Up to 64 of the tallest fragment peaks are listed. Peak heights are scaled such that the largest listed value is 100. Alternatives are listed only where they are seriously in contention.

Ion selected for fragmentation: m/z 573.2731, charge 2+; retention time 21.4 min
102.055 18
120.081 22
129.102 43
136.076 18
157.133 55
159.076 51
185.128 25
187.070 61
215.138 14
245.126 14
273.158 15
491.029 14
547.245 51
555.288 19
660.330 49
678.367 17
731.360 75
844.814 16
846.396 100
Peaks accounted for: y4 at 547.245, y5 +I at 660.330, y6 +A at 731.360, y7 +D at 846.396, b2 +DA at 187.070, a2 at 159.076, int(AI-CO) at 157.133, int(AI) at 185.128, imm E at 102.055
What it could be: {"DAIDAIQRED": 0.99}
Modified residues: none
Formula: C46H76N14O20
Theoretical neutral mass: 1144.5360 Da
Share of listed intensity explained: 72%
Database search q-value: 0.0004
From protein: GPI anchored cell wall protein (Dan4), putative (AFUA_2G01140, Q4WIP3)

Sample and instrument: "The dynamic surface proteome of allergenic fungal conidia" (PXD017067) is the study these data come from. The digesting enzyme was trypsin. The data come from Q Exactive.